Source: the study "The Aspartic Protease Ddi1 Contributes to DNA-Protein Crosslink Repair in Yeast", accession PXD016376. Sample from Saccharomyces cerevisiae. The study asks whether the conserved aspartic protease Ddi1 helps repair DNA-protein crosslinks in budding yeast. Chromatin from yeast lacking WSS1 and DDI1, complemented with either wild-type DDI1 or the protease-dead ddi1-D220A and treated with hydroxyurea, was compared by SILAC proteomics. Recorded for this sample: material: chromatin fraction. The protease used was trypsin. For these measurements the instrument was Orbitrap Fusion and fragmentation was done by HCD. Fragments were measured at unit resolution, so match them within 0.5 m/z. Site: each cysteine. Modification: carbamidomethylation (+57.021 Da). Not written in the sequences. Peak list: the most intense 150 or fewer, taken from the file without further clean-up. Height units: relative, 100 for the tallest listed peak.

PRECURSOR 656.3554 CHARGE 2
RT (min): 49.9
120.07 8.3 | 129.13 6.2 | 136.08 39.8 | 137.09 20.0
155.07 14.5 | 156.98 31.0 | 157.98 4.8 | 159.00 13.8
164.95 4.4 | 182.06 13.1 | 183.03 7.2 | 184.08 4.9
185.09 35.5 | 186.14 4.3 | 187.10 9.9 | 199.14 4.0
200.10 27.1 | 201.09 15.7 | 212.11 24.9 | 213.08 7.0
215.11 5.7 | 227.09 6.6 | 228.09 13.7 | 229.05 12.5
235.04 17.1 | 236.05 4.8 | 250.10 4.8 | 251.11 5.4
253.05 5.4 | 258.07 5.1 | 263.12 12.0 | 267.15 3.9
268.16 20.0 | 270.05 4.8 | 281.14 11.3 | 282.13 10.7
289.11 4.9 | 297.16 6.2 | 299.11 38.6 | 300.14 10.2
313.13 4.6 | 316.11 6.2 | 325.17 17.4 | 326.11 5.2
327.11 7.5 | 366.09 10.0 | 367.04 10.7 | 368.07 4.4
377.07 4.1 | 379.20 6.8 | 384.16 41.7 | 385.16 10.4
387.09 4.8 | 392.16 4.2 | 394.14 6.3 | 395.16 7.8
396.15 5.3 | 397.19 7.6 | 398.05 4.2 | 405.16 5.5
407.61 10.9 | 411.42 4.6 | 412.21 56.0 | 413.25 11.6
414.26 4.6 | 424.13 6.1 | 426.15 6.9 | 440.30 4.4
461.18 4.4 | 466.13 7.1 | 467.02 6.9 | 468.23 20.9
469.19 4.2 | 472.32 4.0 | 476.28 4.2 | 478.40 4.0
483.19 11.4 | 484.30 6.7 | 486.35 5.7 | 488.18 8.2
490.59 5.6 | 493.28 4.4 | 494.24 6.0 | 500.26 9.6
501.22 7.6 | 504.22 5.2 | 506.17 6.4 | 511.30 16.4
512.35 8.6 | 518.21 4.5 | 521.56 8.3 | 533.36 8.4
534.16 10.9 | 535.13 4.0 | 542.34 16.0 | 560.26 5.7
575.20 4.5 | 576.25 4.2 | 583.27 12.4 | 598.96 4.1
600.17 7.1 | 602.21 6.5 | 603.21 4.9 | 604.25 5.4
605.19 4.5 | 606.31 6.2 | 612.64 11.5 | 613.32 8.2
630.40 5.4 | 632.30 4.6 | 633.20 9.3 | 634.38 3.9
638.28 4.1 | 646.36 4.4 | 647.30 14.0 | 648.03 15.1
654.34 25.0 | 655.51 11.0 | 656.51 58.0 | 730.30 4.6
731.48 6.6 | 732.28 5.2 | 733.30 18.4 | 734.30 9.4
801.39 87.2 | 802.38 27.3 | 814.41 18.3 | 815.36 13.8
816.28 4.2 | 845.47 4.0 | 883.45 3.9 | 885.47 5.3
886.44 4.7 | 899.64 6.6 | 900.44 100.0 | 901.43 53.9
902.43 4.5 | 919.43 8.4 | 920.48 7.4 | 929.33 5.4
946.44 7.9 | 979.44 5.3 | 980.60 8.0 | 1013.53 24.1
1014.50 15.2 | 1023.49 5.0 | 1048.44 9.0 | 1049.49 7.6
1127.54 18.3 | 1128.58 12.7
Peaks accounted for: y1 +K[Label:13C(6)15N(2)] 155.07; y2 +L 268.16; y3 +E 397.19; y4 +A 468.23; y5 +D 583.27; y6 +A 654.34; y7 +F 801.39; y8 +V 900.44; y9 +I 1013.53; y10 +N 1127.54; b2 +SP 185.09; b3 +N 299.11; b4 +I 412.21; b5 +V 511.30; y2-NH3 251.11; y3-H2O 379.20; y8-NH3 883.45; b3-H2O 281.14; b4-H2O 394.14; b4-NH3 395.16; b5-H2O 493.28; b5-NH3 494.24; a2 156.98; a4 384.16; a5 483.19; p-H2O²⁺ 647.30; imm F 120.07; b4 M+1 413.25; y4 M+1 469.19; y6 M+1 655.51; y7 M+1 802.38; y8 M+1 901.43; y9 M+1 1014.50; y10 M+1 1128.58
Peptide: SPNIVFADAELK[Label:13C(6)15N(2)]
Chance of being right: 99%
PTMs: a heavy SILAC label on K12
Monoisotopic mass: 1310.6962 Da
Error: +0.1 ppm
Intensity explained: 44%
Cleavages seen: 10 of 11
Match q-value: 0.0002
Protein: Potassium-activated aldehyde dehydrogenase, mitochondrial (ALD4, P46367)
Protein's organism: Saccharomyces cerevisiae
Order not shown by the fragments: S1-P2